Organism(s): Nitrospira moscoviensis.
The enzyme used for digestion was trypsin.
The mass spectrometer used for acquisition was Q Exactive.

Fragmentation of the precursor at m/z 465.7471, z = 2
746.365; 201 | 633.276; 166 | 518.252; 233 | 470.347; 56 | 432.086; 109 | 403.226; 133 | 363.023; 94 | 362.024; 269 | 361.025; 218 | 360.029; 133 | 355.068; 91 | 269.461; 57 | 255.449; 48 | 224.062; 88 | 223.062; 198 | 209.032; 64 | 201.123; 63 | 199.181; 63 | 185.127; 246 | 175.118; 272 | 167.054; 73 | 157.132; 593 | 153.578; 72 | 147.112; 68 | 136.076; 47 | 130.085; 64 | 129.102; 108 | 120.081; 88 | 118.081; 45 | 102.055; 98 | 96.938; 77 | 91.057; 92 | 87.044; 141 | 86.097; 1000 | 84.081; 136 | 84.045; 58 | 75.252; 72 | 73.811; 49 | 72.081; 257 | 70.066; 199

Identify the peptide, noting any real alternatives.
  ALLDDIDR (confidence 0.99)

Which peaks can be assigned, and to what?
86.097 = immonium L/I | 157.132 = a2 | 175.118 = y1 | 185.127 = b2 | 518.252 = y4 | 746.365 = y6 | 633.276 = y5 | 403.226 = y3

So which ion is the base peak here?
m/z: 86.097 | Ion: immonium L/I | Description: the immonium ion of leucine or isoleucine